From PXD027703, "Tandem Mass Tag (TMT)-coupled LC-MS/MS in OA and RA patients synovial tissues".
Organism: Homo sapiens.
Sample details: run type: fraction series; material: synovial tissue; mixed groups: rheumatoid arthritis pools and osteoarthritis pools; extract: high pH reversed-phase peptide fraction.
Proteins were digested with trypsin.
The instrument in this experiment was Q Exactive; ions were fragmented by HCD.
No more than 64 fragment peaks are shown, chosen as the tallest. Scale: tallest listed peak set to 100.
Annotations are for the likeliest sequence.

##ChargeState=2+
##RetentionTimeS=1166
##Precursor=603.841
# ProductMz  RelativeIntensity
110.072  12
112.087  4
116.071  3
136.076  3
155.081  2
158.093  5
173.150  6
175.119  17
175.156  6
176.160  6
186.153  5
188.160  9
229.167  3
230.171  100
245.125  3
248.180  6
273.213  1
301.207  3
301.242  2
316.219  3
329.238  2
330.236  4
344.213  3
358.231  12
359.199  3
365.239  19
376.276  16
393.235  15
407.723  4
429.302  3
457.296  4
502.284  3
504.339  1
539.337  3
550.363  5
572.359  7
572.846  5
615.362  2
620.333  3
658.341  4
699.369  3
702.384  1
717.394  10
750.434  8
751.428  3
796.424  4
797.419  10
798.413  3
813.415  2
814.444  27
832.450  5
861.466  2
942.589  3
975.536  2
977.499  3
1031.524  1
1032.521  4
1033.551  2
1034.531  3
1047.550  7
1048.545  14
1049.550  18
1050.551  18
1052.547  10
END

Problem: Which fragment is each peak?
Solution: 175.119 -> y1+ +R; 620.333 -> y6+; 717.394 -> y7+ +P; 359.199 -> y7++; 814.444 -> y8+ +P; 407.723 -> y8++; 393.235 -> b1+ +(tmt)-Y; 832.450 -> b6+; 158.093 -> y1-NH3+; 245.125 -> y2-NH3+; 796.424 -> y8-H2O+; 797.419 -> y8-NH3+; 365.239 -> a1+; 112.087 -> imm R-NH3; 136.076 -> imm Y; 230.171 -> intact tag

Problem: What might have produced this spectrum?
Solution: (tmt)-YPPGTSLSR [0.98]

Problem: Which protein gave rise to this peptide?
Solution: von Willebrand factor (VWF, P04275), residues 357 to 365.

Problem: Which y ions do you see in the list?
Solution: y1, y6, y7 and y8.